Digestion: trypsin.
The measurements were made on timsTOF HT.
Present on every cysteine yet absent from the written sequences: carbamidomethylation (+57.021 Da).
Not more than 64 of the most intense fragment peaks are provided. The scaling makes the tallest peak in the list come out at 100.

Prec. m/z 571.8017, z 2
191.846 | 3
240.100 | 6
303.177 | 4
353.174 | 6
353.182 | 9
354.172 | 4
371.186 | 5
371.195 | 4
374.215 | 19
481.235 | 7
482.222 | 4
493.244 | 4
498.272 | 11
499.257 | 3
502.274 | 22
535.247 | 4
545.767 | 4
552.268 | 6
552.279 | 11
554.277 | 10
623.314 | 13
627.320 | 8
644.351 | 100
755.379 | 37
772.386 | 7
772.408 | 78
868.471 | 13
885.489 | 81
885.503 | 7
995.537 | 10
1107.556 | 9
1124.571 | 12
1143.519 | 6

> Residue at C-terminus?
Residue: arginine (R).

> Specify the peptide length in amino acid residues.
Residues: 10.

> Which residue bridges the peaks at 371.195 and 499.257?
The distance between the peaks is 128.062, which fits the residue mass of glutamine (Q), 128.059.

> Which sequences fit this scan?
EQLQAAQAQR (very strong)

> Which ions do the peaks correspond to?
{"644.351": "y_6", "885.489": "y_8", "772.408": "y_7", "755.379": "y_7-17", "502.274": "y_4", "374.215": "y_3", "623.314": "b_6-18", "868.471": "y_8-17", "552.279": "b_5-18", "353.182": "b_3-18", "627.320": "y_6-17", "481.235": "b_4-18", "240.100": "b_2-18", "303.177": "y_2", "371.195": "b_3", "482.222": "b_4-17", "354.172": "b_3-17", "499.257": "b_4"}